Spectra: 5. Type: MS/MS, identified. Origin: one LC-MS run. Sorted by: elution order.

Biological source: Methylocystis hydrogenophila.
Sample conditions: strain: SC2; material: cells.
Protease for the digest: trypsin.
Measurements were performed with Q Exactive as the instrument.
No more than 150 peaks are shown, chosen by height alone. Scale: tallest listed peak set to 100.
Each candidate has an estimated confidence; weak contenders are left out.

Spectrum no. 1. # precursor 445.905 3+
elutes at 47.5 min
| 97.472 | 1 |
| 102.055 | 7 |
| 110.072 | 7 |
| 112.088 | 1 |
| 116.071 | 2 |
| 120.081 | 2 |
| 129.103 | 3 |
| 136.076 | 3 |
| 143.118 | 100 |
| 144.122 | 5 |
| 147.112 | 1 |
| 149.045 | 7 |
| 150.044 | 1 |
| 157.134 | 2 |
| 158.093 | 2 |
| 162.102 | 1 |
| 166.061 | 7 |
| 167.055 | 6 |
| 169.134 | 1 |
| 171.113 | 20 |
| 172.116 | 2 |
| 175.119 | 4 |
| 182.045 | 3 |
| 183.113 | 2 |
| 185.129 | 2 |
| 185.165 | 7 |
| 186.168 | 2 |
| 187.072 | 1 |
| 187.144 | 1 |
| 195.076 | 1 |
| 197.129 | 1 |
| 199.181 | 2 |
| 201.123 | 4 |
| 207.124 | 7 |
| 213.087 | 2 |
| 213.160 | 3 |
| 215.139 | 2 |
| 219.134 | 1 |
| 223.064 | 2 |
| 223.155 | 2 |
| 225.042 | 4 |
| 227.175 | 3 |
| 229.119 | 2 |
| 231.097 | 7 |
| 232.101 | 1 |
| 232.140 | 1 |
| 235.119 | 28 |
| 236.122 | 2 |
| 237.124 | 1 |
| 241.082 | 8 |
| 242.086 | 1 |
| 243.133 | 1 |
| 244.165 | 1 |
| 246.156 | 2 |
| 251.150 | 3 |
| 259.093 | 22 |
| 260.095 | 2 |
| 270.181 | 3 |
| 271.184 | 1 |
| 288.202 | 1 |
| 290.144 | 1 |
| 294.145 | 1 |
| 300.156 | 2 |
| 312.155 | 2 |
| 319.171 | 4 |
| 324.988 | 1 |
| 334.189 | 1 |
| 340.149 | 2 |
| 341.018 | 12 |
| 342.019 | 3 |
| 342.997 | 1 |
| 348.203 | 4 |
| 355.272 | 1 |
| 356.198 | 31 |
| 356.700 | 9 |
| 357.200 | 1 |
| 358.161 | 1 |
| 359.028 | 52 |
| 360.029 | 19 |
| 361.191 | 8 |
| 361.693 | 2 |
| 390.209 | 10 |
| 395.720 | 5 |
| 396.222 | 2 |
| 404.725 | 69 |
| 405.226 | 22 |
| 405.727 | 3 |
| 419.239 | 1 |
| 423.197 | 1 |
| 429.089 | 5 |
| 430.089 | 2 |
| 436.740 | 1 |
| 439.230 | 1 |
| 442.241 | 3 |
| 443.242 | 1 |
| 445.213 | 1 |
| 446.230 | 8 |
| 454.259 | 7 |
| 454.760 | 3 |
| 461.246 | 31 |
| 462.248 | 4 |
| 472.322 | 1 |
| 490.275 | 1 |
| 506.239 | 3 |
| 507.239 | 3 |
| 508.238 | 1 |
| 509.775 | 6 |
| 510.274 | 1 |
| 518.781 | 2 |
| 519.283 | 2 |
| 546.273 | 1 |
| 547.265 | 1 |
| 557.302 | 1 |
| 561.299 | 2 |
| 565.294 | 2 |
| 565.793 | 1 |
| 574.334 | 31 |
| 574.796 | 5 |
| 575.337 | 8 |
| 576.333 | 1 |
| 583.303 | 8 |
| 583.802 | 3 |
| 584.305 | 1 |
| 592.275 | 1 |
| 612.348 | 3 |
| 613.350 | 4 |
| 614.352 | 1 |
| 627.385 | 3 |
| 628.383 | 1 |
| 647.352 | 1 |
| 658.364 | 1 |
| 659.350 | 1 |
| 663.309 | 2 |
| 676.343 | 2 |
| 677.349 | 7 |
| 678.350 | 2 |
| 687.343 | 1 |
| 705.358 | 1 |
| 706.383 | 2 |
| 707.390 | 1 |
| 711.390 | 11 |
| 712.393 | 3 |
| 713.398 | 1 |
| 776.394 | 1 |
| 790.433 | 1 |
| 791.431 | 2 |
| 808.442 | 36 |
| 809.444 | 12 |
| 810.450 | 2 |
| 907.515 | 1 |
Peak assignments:
175.119 → y1
232.140 → y2
319.171 → y3
390.209 → y4
461.246 → y5
574.334 → y6
711.390 → y7
356.198 → y7 2+
808.442 → y8
404.725 → y8 2+
907.515 → y9
454.259 → y9 2+
518.781 → y10 2+
583.303 → y11 2+
171.113 → b2
300.156 → b3
158.093 → y1-NH3
557.302 → y6-NH3
790.433 → y8-H2O
395.720 → y8-H2O 2+
509.775 → y10-H2O 2+
143.118 → a2
157.134 → int(LA-CO)
169.134 → int(VP-CO)
185.129 → int(LA)
197.129 → int(VP)
201.123 → int(EV-CO)
207.124 → int(PH-CO)
215.139 → int(LE-CO)
223.155 → int(HL-CO)
229.119 → int(EV)
231.097 → int(EE-CO)
235.119 → int(PH)
241.082 → int(EE-H2O)
243.133 → int(LE)
251.150 → int(HL)
259.093 → int(EE)
334.189 → int(VPH)
340.149 → int(EEV-H2O)
348.203 → int(PHL)
358.161 → int(EEV)
419.239 → int(PHLA)
490.275 → int(PHLAA)
102.055 → imm. E
110.072 → imm. H
112.088 → imm. R-NH3
144.122 → a2 isotope
172.116 → b2 isotope
232.101 → int(EE-CO) isotope
236.122 → int(PH) isotope
237.124 → int(PH) 2nd isotope
242.086 → int(EE-H2O) isotope
260.095 → int(EE) isotope
356.700 → y7 2+ isotope
357.200 → y7 2+ 2nd isotope
396.222 → y8-H2O 2+ isotope
405.226 → y8 2+ isotope
405.727 → y8 2+ 2nd isotope
454.760 → y9 2+ isotope
462.248 → y5 isotope
510.274 → y10-H2O 2+ isotope
519.283 → y10 2+ isotope
575.337 → y6 isotope
583.802 → y11 2+ isotope
584.305 → y11 2+ 2nd isotope
712.393 → y7 isotope
713.398 → y7 2nd isotope
809.444 → y8 isotope
810.450 → y8 2nd isotope
Best hit: GLEEVPHLAASGR
Match confidence: 99%
Other contenders: -
Modifications: none

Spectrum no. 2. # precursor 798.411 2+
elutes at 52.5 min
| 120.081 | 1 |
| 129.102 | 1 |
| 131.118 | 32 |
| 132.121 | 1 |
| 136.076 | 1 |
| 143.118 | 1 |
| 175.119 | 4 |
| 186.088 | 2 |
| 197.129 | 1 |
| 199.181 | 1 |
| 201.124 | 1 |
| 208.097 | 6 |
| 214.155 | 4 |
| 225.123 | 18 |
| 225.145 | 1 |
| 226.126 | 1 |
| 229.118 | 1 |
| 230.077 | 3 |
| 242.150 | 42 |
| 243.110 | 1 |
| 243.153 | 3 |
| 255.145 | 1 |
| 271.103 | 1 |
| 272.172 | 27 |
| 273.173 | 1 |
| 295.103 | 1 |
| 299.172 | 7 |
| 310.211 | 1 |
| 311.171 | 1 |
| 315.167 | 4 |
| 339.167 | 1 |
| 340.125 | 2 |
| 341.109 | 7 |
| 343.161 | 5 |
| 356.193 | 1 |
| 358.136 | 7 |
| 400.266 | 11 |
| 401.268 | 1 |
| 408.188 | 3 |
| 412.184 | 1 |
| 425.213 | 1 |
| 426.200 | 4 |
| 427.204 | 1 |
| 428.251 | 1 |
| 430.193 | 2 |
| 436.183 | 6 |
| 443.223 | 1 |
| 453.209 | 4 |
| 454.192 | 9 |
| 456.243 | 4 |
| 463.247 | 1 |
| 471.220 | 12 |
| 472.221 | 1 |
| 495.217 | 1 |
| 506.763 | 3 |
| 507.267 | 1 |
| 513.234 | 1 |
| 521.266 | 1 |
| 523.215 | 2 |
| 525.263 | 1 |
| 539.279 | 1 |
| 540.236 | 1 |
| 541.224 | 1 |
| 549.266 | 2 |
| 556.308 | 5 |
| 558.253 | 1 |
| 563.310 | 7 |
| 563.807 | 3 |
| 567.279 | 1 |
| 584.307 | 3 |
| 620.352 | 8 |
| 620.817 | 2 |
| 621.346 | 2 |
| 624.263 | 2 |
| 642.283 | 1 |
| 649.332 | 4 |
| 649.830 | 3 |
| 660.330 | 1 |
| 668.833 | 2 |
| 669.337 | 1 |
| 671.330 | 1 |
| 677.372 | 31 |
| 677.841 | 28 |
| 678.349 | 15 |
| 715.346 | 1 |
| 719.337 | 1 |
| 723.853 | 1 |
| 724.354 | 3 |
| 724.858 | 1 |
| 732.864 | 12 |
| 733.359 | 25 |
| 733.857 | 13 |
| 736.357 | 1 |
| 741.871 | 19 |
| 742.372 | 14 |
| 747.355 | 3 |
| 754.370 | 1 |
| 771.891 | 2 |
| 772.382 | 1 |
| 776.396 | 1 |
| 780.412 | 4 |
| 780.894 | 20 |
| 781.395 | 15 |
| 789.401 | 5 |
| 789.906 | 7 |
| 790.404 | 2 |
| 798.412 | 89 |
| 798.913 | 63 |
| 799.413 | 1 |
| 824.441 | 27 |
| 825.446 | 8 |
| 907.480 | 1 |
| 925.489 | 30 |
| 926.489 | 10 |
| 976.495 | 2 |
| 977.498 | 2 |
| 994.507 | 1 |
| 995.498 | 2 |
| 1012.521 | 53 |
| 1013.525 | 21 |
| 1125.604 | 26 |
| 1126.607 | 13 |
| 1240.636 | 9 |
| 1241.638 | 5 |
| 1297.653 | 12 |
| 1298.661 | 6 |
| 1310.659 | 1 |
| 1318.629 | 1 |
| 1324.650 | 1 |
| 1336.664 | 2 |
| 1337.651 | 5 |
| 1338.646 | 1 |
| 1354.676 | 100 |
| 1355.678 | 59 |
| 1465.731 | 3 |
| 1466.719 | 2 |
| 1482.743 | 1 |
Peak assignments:
175.119 → y1
272.172 → y2
400.266 → y3
620.352 → y5
677.372 → y6
824.441 → y7
925.489 → y8
463.247 → y8 2+
1012.521 → y9
506.763 → y9 2+
1125.604 → y10
563.310 → y10 2+
1240.636 → y11
620.817 → y11 2+
1297.653 → y12
649.332 → y12 2+
1354.676 → y13
677.841 → y13 2+
1482.743 → y14
741.871 → y14 2+
242.150 → b2
299.172 → b3
356.193 → b4
471.220 → b5
584.307 → b6
671.330 → b7
772.382 → b8
1324.650 → b13
255.145 → y2-NH3
907.480 → y8-H2O
994.507 → y9-H2O
995.498 → y9-NH3
1336.664 → y13-H2O
1337.651 → y13-NH3
668.833 → y13-H2O 2+
732.864 → y14-H2O 2+
733.359 → y14-NH3 2+
225.123 → b2-NH3
339.167 → b4-NH3
453.209 → b5-H2O
454.192 → b5-NH3
567.279 → b6-NH3
754.370 → b8-H2O
214.155 → a2
443.223 → a5
556.308 → a6
789.401 → precursor-H2O 2+
789.906 → precursor-NH3 2+
798.412 → precursor 2+
186.088 → int(QG)
201.124 → int(LS)
229.118 → int(DL)
230.077 → int(GGD)
243.110 → int(QGG)
343.161 → int(GGDL)
358.136 → int(QGGD)
120.081 → imm. F
136.076 → imm. Y
226.126 → b2-NH3 isotope
243.153 → b2 isotope
273.173 → y2 isotope
401.268 → y3 isotope
472.221 → b5 isotope
507.267 → y9 2+ isotope
563.807 → y10 2+ isotope
649.830 → y12 2+ isotope
669.337 → y13-H2O 2+ isotope
678.349 → y13 2+ isotope
733.857 → y14-NH3 2+ isotope
742.372 → y14 2+ isotope
790.404 → precursor-NH3 2+ isotope
798.913 → precursor 2+ isotope
799.413 → precursor 2+ 2nd isotope
825.446 → y7 isotope
926.489 → y8 isotope
1013.525 → y9 isotope
1126.607 → y10 isotope
1241.638 → y11 isotope
1298.661 → y12 isotope
1338.646 → y13-NH3 isotope
1355.678 → y13 isotope
Best hit: LQGGDLSTFGGYKPR
Match confidence: 99%
Other contenders: -
Modifications: none

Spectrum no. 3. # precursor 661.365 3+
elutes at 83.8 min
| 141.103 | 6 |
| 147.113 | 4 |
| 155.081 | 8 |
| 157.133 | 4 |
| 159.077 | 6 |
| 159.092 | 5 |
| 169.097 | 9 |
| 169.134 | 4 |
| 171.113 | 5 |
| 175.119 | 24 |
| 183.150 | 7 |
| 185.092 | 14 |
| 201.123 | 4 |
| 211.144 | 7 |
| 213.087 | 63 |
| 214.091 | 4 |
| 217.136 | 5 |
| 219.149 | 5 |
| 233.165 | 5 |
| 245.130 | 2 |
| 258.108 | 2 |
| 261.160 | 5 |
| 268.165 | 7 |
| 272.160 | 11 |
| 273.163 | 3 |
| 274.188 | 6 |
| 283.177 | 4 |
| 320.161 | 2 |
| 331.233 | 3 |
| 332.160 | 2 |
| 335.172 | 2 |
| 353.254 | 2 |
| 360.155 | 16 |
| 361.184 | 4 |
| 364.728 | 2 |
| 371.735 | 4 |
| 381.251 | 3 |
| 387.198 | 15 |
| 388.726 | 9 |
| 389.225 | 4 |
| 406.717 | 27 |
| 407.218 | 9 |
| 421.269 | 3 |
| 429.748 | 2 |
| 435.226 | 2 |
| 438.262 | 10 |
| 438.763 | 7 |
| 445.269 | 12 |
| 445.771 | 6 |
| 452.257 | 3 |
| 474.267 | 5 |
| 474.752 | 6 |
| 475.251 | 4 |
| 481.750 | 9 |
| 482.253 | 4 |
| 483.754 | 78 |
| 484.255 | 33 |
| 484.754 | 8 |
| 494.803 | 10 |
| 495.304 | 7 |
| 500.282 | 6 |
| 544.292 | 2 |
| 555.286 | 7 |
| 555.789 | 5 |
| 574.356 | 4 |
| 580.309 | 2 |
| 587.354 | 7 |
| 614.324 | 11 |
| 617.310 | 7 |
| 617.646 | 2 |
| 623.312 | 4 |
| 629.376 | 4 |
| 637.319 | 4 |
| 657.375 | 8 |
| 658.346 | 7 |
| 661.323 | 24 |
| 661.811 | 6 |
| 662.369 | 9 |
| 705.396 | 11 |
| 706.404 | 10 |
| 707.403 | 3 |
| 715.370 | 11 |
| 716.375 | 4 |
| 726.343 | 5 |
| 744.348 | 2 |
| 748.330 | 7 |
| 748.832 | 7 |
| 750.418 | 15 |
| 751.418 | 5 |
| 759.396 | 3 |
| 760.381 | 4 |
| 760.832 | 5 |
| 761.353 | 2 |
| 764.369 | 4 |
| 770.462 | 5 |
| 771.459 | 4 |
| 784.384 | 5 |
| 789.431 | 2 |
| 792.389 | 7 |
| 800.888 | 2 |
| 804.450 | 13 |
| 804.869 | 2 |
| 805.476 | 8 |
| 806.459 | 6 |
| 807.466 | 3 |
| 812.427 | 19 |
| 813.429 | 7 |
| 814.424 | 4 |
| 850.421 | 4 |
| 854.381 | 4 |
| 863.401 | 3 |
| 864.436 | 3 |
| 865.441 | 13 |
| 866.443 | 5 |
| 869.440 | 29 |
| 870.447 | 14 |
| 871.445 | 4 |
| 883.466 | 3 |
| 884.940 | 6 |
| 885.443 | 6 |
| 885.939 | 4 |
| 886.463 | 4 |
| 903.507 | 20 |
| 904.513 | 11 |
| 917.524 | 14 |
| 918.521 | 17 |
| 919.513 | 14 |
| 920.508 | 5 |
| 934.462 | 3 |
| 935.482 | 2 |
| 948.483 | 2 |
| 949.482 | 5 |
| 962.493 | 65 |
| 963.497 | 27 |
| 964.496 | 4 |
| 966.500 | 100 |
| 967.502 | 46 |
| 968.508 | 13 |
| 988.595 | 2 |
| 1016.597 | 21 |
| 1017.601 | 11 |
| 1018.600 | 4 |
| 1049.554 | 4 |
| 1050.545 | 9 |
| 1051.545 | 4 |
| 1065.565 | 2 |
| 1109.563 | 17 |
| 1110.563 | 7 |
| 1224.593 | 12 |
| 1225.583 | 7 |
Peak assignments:
175.119 → y1
387.198 → y3
500.282 → y4
614.324 → y5
715.370 → y6
812.427 → y7
406.717 → y7 2+
869.440 → y8
435.226 → y8 2+
966.500 → y9
483.754 → y9 2+
1065.565 → y10
211.144 → b2
268.165 → b3
657.375 → b6
770.462 → b7
917.524 → b8
1016.597 → b9
948.483 → y9-H2O
949.482 → y9-NH3
474.752 → y9-H2O 2+
183.150 → a2
629.376 → a6
988.595 → a9
283.177 → int(PGK)
580.309 → int(PGPTNL)
407.218 → y7 2+ isotope
475.251 → y9-H2O 2+ isotope
484.255 → y9 2+ isotope
484.754 → y9 2+ 2nd isotope
716.375 → y6 isotope
771.459 → b7 isotope
813.429 → y7 isotope
870.447 → y8 isotope
871.445 → y8 2nd isotope
967.502 → y9 isotope
968.508 → y9 2nd isotope
1017.601 → b9 isotope
1018.600 → b9 2nd isotope
Best hit: IPGKNFLFVPGPTNLPDR
Match confidence: 99%
Other contenders: -
Modifications: none
Probably co-isolated: SALMNVMTAAALK (2+), giving y1 147.113, b2 159.077, b3 272.160, y3 331.233, y6 574.356, y7 705.396, y10 1049.554

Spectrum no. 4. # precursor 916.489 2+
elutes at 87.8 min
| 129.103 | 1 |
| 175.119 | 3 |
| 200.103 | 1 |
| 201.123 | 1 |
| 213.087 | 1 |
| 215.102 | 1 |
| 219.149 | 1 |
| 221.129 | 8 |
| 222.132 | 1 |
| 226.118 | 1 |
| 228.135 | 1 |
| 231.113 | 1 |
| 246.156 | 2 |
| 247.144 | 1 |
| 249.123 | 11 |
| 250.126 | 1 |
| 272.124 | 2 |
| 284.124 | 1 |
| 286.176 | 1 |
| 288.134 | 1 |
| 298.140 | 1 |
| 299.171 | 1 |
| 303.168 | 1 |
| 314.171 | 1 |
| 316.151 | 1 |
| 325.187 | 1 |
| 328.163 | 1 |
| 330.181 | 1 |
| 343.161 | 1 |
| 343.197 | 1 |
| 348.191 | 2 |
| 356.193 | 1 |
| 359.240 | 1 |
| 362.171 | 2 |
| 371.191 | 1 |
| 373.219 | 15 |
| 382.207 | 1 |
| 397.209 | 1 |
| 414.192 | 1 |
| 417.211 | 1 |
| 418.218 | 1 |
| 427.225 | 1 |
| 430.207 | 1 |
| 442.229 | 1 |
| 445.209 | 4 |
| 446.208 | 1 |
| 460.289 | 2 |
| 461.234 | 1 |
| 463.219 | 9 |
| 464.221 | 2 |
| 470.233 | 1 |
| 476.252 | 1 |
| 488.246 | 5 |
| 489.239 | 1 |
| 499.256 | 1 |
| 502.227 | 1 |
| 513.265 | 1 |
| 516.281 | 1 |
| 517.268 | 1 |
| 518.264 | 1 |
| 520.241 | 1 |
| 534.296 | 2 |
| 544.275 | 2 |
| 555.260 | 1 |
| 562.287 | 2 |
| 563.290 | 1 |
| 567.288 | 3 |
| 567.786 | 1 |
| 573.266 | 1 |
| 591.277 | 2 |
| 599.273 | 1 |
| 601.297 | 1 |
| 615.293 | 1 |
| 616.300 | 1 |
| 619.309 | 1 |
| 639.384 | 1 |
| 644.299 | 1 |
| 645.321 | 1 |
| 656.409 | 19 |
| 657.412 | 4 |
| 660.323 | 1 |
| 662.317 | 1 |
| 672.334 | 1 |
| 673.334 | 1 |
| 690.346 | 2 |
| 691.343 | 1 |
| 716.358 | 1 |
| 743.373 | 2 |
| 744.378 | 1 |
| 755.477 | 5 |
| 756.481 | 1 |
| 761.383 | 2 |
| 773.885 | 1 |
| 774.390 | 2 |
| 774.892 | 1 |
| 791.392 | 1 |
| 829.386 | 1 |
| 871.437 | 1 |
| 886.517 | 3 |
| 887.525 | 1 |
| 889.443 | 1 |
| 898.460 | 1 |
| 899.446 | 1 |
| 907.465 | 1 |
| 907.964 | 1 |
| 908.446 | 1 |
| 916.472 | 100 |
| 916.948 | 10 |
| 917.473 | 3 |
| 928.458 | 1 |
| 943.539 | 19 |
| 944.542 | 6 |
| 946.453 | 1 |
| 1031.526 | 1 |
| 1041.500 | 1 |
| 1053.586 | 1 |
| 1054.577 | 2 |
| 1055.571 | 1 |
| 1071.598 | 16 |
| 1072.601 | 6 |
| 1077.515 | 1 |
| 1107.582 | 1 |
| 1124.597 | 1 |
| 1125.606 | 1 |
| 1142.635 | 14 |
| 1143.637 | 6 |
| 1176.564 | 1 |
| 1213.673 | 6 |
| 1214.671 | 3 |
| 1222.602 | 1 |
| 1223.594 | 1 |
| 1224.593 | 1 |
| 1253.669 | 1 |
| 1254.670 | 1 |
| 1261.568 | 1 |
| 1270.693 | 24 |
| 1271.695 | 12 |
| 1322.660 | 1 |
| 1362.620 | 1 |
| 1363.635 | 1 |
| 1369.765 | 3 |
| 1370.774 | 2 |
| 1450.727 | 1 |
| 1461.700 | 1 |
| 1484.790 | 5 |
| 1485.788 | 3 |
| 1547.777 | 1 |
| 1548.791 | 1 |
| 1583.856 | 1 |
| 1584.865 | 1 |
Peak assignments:
175.119 → y1
246.156 → y2
359.240 → y3
460.289 → y4
656.409 → y6
755.477 → y7
886.517 → y8
943.539 → y9
1071.598 → y10
1142.635 → y11
1213.673 → y12
1270.693 → y13
1369.765 → y14
1484.790 → y15
1583.856 → y16
249.123 → b2
348.191 → b3
463.219 → b4
562.287 → b5
619.309 → b6
690.346 → b7
761.383 → b8
889.443 → b9
1176.564 → b12
639.384 → y6-NH3
1053.586 → y10-H2O
1054.577 → y10-NH3
1125.606 → y11-NH3
1253.669 → y13-NH3
231.113 → b2-H2O
330.181 → b3-H2O
445.209 → b4-H2O
544.275 → b5-H2O
601.297 → b6-H2O
672.334 → b7-H2O
743.373 → b8-H2O
871.437 → b9-H2O
928.458 → b10-H2O
221.129 → a2
534.296 → a5
200.103 → int(AQ)
201.123 → int(VT)
215.102 → int(VD)
219.149 → int(FV-CO)
228.135 → int(VGA)
247.144 → int(FV)
272.124 → int(DVG)
286.176 → int(TIA)
299.171 → int(VGAA)
314.171 → int(VDV)
328.163 → int(GAAQ)
343.161 → int(DVGA)
362.171 → int(FVD)
371.191 → int(VDVG)
222.132 → a2 isotope
250.126 → b2 isotope
446.208 → b4-H2O isotope
464.221 → b4 isotope
563.290 → b5 isotope
657.412 → y6 isotope
673.334 → b7-H2O isotope
691.343 → b7 isotope
744.378 → b8-H2O isotope
756.481 → y7 isotope
887.525 → y8 isotope
944.542 → y9 isotope
1072.601 → y10 isotope
1143.637 → y11 isotope
1214.671 → y12 isotope
1254.670 → y13-NH3 isotope
1271.695 → y13 isotope
1370.774 → y14 isotope
1485.788 → y15 isotope
1584.865 → y16 isotope
Best hit: TFVDVGAAQGMVPVTIAR
Match confidence: 99%
Other contenders: -
Modifications: none

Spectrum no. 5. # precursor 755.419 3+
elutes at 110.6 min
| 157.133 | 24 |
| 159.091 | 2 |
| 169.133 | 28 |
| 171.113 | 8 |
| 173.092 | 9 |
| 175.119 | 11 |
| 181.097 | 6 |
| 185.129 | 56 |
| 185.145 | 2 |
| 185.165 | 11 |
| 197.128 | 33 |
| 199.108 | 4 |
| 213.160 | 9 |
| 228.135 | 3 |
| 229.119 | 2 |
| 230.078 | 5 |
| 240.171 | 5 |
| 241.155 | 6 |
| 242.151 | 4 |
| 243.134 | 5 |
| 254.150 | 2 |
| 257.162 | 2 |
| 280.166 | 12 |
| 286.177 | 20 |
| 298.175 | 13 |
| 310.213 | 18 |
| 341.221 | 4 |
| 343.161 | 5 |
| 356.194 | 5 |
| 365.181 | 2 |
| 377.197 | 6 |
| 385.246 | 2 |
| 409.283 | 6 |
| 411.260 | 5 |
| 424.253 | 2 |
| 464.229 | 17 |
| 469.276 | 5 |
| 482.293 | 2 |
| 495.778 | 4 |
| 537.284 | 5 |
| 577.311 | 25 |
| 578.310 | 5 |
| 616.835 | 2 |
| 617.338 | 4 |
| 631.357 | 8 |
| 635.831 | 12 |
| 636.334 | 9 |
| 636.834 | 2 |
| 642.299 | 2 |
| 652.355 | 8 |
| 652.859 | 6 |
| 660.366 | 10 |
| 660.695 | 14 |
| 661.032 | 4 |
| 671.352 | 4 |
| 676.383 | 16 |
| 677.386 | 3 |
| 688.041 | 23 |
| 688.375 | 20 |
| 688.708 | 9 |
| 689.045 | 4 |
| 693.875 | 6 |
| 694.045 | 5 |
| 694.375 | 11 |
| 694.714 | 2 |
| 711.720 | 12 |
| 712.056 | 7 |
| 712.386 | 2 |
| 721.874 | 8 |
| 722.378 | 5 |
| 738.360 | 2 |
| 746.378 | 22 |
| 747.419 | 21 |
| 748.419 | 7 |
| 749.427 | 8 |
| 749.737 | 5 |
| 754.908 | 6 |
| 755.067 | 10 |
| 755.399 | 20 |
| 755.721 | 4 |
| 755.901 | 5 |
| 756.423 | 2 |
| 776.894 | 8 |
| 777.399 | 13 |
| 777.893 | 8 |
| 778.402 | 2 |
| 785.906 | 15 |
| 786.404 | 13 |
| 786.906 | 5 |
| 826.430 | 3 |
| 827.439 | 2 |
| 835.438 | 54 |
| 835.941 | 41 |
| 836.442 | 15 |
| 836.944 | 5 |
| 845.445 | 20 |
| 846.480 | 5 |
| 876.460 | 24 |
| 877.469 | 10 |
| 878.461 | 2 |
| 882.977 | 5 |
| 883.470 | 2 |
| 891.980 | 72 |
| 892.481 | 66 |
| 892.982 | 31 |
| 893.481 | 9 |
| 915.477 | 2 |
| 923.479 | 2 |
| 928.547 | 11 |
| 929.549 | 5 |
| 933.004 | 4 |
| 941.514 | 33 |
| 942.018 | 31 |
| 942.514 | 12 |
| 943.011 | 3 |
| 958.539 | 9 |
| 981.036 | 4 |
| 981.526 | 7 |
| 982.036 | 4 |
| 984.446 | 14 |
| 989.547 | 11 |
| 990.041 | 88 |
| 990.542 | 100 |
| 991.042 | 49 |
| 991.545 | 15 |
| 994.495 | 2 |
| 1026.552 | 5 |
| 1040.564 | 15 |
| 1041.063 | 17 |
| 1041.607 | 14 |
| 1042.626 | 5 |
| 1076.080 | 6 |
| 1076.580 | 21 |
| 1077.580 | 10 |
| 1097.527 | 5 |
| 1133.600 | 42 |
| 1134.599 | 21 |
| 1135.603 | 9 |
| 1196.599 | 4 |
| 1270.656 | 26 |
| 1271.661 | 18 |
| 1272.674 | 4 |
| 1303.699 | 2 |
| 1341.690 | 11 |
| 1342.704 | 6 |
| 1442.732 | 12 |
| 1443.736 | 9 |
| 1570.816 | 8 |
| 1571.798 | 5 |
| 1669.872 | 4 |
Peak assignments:
175.119 → y1
377.197 → y3
464.229 → y4
577.311 → y5
676.383 → y6
747.419 → y7
876.460 → y8
989.547 → y9
1076.580 → y10
1133.600 → y11
1270.656 → y12
635.831 → y12 2+
1341.690 → y13
671.352 → y13 2+
1442.732 → y14
721.874 → y14 2+
1570.816 → y15
785.906 → y15 2+
1669.872 → y16
835.438 → y16 2+
891.980 → y17 2+
941.514 → y18 2+
990.041 → y19 2+
660.366 → y19 3+
1040.564 → y20 2+
694.045 → y20 3+
1076.080 → y21 2+
185.129 → b2
286.177 → b3
482.293 → b5
776.894 → y15-H2O 2+
777.399 → y15-NH3 2+
826.430 → y16-H2O 2+
882.977 → y17-H2O 2+
933.004 → y18-NH3 2+
981.036 → y19-H2O 2+
981.526 → y19-NH3 2+
157.133 → a2
749.737 → precursor-NH3 3+
169.133 → int(PV-CO)
171.113 → int(AV)
173.092 → int(AT)
181.097 → int(TP-H2O)
185.165 → int(VI-CO)
197.128 → int(PV)
199.108 → int(TP)
213.160 → int(VI)
228.135 → int(VQ)
243.134 → int(IE)
280.166 → int(TPV-H2O)
298.175 → int(TPV)
310.213 → int(PVI)
341.221 → int(IVQ)
409.283 → int(PVIV)
411.260 → int(TPVI)
578.310 → y5 isotope
636.334 → y12 2+ isotope
636.834 → y12 2+ 2nd isotope
660.695 → y19 3+ isotope
661.032 → y19 3+ 2nd isotope
677.386 → y6 isotope
694.375 → y20 3+ isotope
694.714 → y20 3+ 2nd isotope
722.378 → y14 2+ isotope
748.419 → y7 isotope
786.404 → y15 2+ isotope
786.906 → y15 2+ 2nd isotope
835.941 → y16 2+ isotope
836.442 → y16 2+ 2nd isotope
836.944 → y16 2+ 3rd isotope
877.469 → y8 isotope
883.470 → y17-H2O 2+ isotope
892.481 → y17 2+ isotope
892.982 → y17 2+ 2nd isotope
893.481 → y17 2+ 3rd isotope
942.018 → y18 2+ isotope
942.514 → y18 2+ 2nd isotope
943.011 → y18 2+ 3rd isotope
982.036 → y19-NH3 2+ isotope
990.542 → y19 2+ isotope
991.042 → y19 2+ 2nd isotope
991.545 → y19 2+ 3rd isotope
1041.063 → y20 2+ isotope
1077.580 → y10 isotope
1134.599 → y11 isotope
1135.603 → y11 2nd isotope
1271.661 → y12 isotope
1272.674 → y12 2nd isotope
1342.704 → y13 isotope
1443.736 → y14 isotope
Best hit: LATPVIVQTAHGSIEAVISAMR
Match confidence: 99%
Other contenders: -
Modifications: none